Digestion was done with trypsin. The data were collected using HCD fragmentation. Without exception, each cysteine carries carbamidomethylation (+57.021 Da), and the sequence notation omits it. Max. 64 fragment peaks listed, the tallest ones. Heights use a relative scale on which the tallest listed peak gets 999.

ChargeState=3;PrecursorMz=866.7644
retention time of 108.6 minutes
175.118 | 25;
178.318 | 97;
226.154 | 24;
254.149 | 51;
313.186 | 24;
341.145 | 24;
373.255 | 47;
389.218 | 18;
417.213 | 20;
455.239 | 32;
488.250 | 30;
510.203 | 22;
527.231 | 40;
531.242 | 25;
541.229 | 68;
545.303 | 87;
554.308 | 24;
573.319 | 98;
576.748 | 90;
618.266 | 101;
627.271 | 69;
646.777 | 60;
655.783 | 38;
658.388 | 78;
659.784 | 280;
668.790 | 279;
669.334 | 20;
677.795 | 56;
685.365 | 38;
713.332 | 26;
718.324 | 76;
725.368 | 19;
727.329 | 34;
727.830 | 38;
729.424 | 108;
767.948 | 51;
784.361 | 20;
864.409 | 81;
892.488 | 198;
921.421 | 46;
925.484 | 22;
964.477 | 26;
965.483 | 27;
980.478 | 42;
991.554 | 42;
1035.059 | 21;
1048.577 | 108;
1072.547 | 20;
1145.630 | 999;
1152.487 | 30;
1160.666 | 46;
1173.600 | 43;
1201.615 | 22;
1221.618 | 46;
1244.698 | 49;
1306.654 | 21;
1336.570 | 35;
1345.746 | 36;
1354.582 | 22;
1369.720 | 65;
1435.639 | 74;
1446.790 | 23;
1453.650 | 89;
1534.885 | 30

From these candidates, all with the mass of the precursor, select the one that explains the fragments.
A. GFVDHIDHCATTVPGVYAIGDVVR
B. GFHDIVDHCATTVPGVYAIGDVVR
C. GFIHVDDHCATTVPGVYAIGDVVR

Candidate C, GFIHVDDHCATTVPGVYAIGDVVR. b and y ions matched in the spectrum: 25 for A, 25 for B and 27 for C.

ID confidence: high
Interpreted peaks:
175.118 → y1
373.255 → y3
545.303 → y5
658.388 → y6
729.424 → y7
892.488 → y8
991.554 → y9
1048.577 → y10
1145.630 → y11
573.319 → y11++
1244.698 → y12
1345.746 → y13
1446.790 → y14
965.483 → y18++
455.239 → b4
554.308 → b5
669.334 → b6
784.361 → b7
921.421 → b8
541.229 → b9++
1152.487 → b10
576.748 → b10++
627.271 → b11++
1354.582 → b12
677.795 → b12++
1453.650 → b13
727.329 → b13++
618.266 → b11-H2O++
1336.570 → b12-H2O
668.790 → b12-H2O++
1435.639 → b13-H2O
718.324 → b13-H2O++
254.149 → internal VPG
417.213 → internal PGVY
488.250 → internal PGVYA
727.830 → b13++ iso1
Another precursor seems to contribute: ETQMDNVQVGQPVTFTVDALNHR [z=3] - y6 725.368, y8 925.484, y9 1072.547, y10 1173.600, y12 1369.720